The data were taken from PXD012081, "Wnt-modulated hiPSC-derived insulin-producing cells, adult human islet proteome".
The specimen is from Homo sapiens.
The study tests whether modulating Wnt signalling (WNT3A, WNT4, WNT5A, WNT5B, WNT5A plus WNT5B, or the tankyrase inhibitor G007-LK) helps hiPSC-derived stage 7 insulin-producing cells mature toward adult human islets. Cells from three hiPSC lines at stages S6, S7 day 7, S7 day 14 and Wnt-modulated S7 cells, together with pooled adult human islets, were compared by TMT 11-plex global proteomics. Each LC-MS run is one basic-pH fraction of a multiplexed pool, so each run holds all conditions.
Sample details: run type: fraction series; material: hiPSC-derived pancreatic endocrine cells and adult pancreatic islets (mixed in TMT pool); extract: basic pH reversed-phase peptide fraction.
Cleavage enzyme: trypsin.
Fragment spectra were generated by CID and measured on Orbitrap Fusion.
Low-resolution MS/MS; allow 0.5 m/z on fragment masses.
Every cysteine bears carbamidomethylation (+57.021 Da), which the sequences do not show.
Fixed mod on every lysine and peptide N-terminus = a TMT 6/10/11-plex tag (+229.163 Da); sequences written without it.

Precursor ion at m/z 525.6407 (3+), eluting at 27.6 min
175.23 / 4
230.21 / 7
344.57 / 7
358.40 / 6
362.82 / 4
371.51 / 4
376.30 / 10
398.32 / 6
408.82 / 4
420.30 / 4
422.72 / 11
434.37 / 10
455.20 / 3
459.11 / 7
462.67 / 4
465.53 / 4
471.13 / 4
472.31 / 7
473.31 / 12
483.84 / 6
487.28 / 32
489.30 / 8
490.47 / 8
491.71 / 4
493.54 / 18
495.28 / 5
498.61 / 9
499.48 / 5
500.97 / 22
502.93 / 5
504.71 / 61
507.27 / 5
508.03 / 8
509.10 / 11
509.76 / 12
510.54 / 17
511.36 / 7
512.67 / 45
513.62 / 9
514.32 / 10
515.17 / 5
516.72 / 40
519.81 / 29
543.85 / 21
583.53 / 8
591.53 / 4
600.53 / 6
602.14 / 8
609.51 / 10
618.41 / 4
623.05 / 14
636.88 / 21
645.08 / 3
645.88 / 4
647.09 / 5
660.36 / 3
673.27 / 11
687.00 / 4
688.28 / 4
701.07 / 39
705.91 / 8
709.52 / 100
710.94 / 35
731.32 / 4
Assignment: QKEELWQR
Chance of being right: 98%
Error: +1.3 ppm
Share of listed intensity explained: 22%
Cleavages seen: 6 of 7
Source protein: Condensin-2 complex subunit G2 (NCAPG2, Q86XI2)
Neutral mass: 1573.900 Da
Annotated peaks: y1 at 175.23, b3^2 at 422.72, b4^2 at 487.28, y3 at 489.30, prec-18^3 at 519.81, b5^2 at 543.85, y7^2 at 609.51, b6^2 at 636.88, b7^2 at 701.07, y5 at 731.32